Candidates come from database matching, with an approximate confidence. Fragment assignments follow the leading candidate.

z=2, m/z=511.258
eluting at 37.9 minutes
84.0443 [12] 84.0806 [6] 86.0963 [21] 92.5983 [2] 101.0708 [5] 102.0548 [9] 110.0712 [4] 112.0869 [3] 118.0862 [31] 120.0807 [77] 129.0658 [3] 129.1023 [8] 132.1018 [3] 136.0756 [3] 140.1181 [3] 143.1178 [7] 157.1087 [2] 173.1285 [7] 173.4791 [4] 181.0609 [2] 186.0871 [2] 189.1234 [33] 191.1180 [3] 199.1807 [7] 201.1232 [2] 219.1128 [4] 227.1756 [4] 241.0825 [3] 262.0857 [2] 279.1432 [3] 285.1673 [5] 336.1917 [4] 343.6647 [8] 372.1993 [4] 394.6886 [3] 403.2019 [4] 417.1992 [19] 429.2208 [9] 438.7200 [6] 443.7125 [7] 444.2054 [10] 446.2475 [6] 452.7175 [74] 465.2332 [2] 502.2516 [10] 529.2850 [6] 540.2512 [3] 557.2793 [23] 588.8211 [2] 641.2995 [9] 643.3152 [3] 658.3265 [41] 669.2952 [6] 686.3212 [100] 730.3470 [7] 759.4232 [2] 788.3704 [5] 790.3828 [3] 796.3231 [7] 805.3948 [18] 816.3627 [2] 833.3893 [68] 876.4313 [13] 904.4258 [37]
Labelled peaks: Imm-E-H2O 84.04 | Imm-Q 101.07 | Imm-E 102.05 | Imm-R-NH3 112.09 | y1 118.09 | Imm-F 120.08 | internal-GQ 186.09 | y2 189.12 | internal-FA-CO 191.12 | internal-FA 219.11 | b5(2+) 279.14 | b2 285.17 | y3 336.19 | b6(2+) 343.66 | b3 372.20 | b7(2+) 417.20 | b4 429.22 | b8-H2O(2+) 443.71 | b8-NH3(2+) 444.21 | b8(2+) 452.72 | y4 465.23 | parent-H2O(2+) 502.25 | a5 529.29 | b5-NH3 540.25 | b5 557.28 | a6 658.33 | b6-NH3 669.30 | b6 686.32 | a7 805.39 | b7-NH3 816.36 | b7 833.39 | a8 876.43 | b8 904.43
Rank 1: RQSGQEFAV
Confidence in the match: 0.99
Mods: none
Molecular formula: C43H68N14O15
Bonds covered: 7 of 8
Protein: Ribosomal protein S6 kinase alpha-4 (RPS6KA4, O75676)
Residues: 431-439
Protein's organism: Homo sapiens
Precursor neutral mass: 1020.501 Da

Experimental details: The biological source of the sample is Homo sapiens. Digestion protocol: none (no protease). Which instrument and fragmentation? Orbitrap Fusion and HCD.